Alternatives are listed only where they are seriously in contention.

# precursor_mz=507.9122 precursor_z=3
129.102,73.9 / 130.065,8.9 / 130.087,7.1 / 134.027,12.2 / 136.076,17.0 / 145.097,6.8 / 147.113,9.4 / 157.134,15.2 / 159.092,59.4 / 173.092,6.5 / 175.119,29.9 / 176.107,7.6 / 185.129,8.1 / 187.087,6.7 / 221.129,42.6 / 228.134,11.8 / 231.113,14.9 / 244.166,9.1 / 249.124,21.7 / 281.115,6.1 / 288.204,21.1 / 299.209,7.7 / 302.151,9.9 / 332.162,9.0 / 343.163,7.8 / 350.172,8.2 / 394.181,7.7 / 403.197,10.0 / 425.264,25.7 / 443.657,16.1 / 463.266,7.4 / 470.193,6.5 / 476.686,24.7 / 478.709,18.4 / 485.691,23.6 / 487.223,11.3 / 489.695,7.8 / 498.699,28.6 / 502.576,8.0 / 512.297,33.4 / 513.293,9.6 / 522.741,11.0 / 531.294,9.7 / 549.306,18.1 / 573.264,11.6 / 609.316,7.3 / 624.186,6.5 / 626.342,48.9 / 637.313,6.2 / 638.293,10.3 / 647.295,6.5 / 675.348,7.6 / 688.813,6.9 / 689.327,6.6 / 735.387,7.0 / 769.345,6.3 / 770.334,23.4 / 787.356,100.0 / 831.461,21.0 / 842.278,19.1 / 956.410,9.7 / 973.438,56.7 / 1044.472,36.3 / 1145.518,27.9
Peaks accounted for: y1 +R at 175.119; y2 +L at 288.204; y3 +H at 425.264; y4 +S at 512.297; y5 +N at 626.342; y6 +C[+58.0055] at 787.356; y6++ at 394.181; y7 +W at 973.438; y7++ at 487.223; y8 +A at 1044.472; y8++ at 522.741; y9 +T at 1145.518; y9++ at 573.264; b5 at 549.306; b6 +W at 735.387; y5-NH3 at 609.316; y6-H2O at 769.345; y6-NH3 at 770.334; y7-NH3 at 956.410; y7-NH3++ at 478.709; y11-NH3++ at 688.813; b5-H2O at 531.294; int(TA-CO) at 145.097; int(TA) at 173.092; int(TF-CO) at 221.129; int(TF-H2O) at 231.113; int(TF) at 249.124; int(TFT-H2O) at 332.162; int(TFT) at 350.172; immonium W at 159.092
ID: KTFTAWC[+58.0055]NSHLR
Confidence: 99%
PTMs: carboxymethylation on C7; Chemical formula: C67H100N20O19S; Calculated monoisotopic mass: 1520.7194 Da; Error: -3.1 ppm; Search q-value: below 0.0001; Observed mass: 1520.715 Da; Stretches of unproven order: K1-F3

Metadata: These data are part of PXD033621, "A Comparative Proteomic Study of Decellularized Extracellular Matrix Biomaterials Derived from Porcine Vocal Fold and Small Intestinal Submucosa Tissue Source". Taxonomy: Sus scrofa. The sample: material: vocal fold; treatment: decellularized. Peptides were generated by digestion with trypsin. Spectra from Orbitrap Fusion.